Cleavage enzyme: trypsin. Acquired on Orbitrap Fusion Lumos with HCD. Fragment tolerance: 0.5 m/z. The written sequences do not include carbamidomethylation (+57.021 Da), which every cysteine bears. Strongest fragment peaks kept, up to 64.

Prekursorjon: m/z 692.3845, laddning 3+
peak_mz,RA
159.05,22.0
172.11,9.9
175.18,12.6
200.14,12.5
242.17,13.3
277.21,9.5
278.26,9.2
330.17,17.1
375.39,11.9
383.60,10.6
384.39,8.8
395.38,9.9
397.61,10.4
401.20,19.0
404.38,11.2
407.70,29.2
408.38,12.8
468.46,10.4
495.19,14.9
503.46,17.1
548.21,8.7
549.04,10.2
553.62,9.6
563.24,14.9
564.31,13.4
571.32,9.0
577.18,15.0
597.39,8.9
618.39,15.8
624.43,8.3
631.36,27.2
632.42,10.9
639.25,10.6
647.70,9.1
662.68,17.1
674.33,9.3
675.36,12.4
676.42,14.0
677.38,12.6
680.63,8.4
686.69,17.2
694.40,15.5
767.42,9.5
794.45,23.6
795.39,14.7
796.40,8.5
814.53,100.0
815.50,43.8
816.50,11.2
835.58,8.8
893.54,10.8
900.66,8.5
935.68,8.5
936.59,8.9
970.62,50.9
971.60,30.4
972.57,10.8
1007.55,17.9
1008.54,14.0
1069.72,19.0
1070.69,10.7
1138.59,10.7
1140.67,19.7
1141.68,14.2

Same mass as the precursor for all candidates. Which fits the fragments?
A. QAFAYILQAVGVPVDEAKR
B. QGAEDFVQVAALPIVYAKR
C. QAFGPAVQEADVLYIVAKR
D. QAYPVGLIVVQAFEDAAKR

A, sequence QAFAYILQAVGVPVDEAKR.

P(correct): 99%
Peaks accounted for: a2 = 172.11; y1 = 175.18; b2 = 200.14; y4 = 503.46; b10 2+ or y15 3+ = 553.62; y5 = 618.39; b12 2+ = 631.36; b6-H2O = 676.42; precursor-H2O 3+ = 686.69; b6 = 694.40; y7 = 814.53; y7 13C = 815.50; b8 = 935.68; y9 = 970.62; y9 13C = 971.60; y10 = 1069.72; y10 13C = 1070.69; y11 = 1140.67; y11 13C = 1141.68